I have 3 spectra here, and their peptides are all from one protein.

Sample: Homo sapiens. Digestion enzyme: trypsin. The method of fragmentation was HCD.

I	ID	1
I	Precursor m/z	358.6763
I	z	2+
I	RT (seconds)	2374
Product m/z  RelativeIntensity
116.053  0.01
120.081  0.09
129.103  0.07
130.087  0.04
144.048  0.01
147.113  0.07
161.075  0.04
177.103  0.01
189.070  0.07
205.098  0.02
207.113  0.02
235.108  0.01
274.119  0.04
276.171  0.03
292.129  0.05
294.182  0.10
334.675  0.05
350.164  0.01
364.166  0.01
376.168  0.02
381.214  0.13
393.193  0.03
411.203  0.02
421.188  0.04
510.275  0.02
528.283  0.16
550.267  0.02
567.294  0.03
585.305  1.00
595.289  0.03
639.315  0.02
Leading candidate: MGFSFK [secure]
Fragment assignments:
| m/z | ion |
|---|---|
| 120.08 | immonium F |
| 129.10 | y1-H2O+ |
| 130.09 | y1-NH3+ |
| 147.11 | y1+ |
| 161.08 | a2+ |
| 177.10 | int. GF-CO |
| 189.07 | b2+ |
| 205.10 | int. GF |
| 207.11 | int. FS-CO |
| 235.11 | int. FS |
| 274.12 | int. GFS-H2O |
| 276.17 | y2-H2O+ |
| 292.13 | int. GFS |
| 294.18 | y2+ |
| 350.16 | precursor-NH3++ |
| 381.21 | y3+ |
| 510.28 | y4-H2O+ |
| 528.28 | y4+ |
| 567.29 | y5-H2O+ |
| 585.31 | y5+ |

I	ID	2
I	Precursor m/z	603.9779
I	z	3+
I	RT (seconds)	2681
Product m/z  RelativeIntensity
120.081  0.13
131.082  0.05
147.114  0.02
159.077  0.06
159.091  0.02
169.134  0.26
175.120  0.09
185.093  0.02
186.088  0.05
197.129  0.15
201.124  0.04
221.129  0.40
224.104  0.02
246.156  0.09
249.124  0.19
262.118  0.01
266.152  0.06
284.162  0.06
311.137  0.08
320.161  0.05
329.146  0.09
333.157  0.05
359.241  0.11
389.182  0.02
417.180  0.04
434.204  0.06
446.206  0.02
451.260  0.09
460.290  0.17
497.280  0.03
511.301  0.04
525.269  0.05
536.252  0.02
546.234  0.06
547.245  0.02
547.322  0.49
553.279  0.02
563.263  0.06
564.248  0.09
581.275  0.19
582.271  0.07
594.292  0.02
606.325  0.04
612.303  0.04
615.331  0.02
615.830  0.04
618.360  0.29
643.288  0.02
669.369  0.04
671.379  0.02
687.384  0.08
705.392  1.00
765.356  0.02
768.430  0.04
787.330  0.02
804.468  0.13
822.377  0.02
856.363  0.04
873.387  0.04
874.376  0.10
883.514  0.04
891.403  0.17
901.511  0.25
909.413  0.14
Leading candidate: TFANFPSGSPVSASTLAR [secure]
Fragment assignments:
| m/z | ion |
|---|---|
| 120.08 | immonium F |
| 131.08 | int. SA-CO |
| 159.08 | int. SA |
| 169.13 | int. PV-CO |
| 175.12 | y1+ |
| 185.09 | int. PS |
| 186.09 | int. AN |
| 197.13 | int. PV |
| 221.13 | a2+ |
| 246.16 | y2+ |
| 249.12 | b2+ |
| 262.12 | int. NF |
| 266.15 | int. SPV-H2O |
| 284.16 | int. SPV |
| 320.16 | b3+ |
| 329.15 | int. PSGS |
| 333.16 | int. FAN |
| 359.24 | y3+ |
| 389.18 | int. FPSG |
| 417.18 | b4-NH3+ |
| 434.20 | b4+ |
| 446.21 | int. NFPS |
| 451.26 | y9++ |
| 460.29 | y4+ |
| 525.27 | int. PSGSPV |
| 547.32 | y5+ |
| 553.28 | a5+ |
| 563.26 | b5-H2O+ |
| 564.25 | b5-NH3+ |
| 581.28 | b5+ |
| 606.33 | y13-H2O++ |
| 615.33 | y13++ |
| 618.36 | y6+ |
| 687.38 | y7-H2O+ |
| 705.39 | y7+ |
| 765.36 | b7+ |
| 822.38 | b8+ |
| 891.40 | b9-H2O+ |
| 901.51 | y9+ |
| 909.41 | b9+ |

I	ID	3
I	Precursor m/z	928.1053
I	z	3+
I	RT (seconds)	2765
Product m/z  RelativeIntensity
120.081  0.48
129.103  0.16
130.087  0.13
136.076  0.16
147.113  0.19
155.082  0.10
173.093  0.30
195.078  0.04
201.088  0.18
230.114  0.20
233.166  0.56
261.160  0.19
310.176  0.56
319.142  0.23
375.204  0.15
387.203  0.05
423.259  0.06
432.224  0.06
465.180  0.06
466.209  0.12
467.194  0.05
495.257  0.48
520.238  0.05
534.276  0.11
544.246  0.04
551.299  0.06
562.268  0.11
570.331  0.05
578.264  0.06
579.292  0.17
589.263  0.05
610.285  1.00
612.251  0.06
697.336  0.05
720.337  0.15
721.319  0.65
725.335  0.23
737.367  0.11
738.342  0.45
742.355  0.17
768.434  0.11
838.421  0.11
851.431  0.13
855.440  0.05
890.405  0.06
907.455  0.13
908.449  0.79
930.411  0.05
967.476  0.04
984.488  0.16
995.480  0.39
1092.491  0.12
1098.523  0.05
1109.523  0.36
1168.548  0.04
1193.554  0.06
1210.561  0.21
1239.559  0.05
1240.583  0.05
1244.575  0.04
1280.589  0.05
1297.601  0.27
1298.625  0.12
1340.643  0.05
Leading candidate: FINGFYLENSATQSTNSGIQN[+0.9840]GQYK [secure]
Fragment assignments:
| m/z | ion |
|---|---|
| 120.08 | immonium F |
| 129.10 | y1-H2O+ |
| 130.09 | y1-NH3+ |
| 136.08 | immonium Y |
| 147.11 | y1+ |
| 155.08 | int. AT-H2O |
| 173.09 | int. AT |
| 230.11 | int. TQ |
| 233.17 | a2+ |
| 261.16 | b2+ |
| 310.18 | y2+ |
| 319.14 | int. NGF |
| 375.20 | b3+ |
| 432.22 | b4+ |
| 495.26 | y4+ |
| 520.24 | int. YLEN |
| 551.30 | a5+ |
| 562.27 | b5-NH3+ |
| 579.29 | b5+ |
| 610.29 | y5+ |
| 721.32 | y6-NH3+ |
| 725.34 | b6-NH3+ |
| 738.34 | y6+ |
| 742.36 | b6+ |
| 838.42 | b7-NH3+ |
| 851.43 | y7+ |
| 855.44 | b7+ |
| 908.45 | y8+ |
| 984.49 | b8+ |
| 995.48 | y9+ |
| 1092.49 | y10-NH3+ |
| 1098.52 | b9+ |
| 1109.52 | y10+ |
| 1193.55 | y11-NH3+ |
| 1210.56 | y11+ |
| 1239.56 | b11-NH3+ |
| 1280.59 | y12-NH3+ |
| 1297.60 | y12+ |

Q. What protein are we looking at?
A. E3 ubiquitin-protein ligase XIAP (XIAP, P98170).

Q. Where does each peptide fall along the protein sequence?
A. TFANFPSGSPVSASTLAR (32-49), FINGFYLENSATQSTNSGIQNGQYK (92-116), MGFSFK (382-387).

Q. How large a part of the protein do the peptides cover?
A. 10%, that is 49 of 497 residues.